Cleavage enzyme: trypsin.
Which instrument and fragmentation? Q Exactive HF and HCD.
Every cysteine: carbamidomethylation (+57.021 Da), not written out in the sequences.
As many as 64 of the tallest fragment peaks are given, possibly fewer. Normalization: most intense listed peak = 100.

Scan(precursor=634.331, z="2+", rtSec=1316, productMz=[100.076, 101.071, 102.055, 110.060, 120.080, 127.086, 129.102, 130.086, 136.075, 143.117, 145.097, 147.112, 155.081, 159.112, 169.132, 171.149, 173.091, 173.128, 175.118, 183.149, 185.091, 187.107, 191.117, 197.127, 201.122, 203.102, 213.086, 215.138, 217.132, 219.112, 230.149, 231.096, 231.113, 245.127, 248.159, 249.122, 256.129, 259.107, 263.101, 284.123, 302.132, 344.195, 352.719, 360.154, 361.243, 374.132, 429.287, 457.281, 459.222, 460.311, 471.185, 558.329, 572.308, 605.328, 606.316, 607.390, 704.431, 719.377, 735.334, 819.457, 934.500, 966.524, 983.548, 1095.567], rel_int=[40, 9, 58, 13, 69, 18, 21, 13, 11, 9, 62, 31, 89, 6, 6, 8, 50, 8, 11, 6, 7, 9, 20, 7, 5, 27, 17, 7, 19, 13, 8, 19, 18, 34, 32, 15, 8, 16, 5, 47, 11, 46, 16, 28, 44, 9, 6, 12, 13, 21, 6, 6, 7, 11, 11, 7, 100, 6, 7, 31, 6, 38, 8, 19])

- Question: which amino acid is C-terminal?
  Lysine, K.

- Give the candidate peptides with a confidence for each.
  1. ATEFDPFVLTK, 99%

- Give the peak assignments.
  102.055  immonium E
120.080  immonium F
129.102  y1-H2O
130.086  y1-NH3
145.097  a2
147.112  y1
155.081  b2-H2O
173.091  b2
185.091  internal DP-CO
197.127  internal LT-H2O
203.102  internal TE-CO
213.086  internal DP
215.138  internal LT
217.132  internal PF-CO
230.149  y2-H2O
231.096  internal TE
245.127  internal PF
248.159  y2
263.101  internal FD
284.123  b3-H2O
302.132  b3
344.195  internal PFV
352.719  y6^2+
360.154  internal FDP
361.243  y3
457.281  internal PFVL
459.222  internal DPFV
460.311  y4
558.329  internal PFVLT
704.431  y6
819.457  y7
966.524  y8
1095.567  y9

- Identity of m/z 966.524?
  The peak at m/z 966.524 is assigned to y8, which represents the last 8 residues (FDPFVLTK), charge 1+.

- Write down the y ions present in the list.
  y1, y2, y3, y4, y6, y7, y8 and y9.

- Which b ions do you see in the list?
  b2 and b3.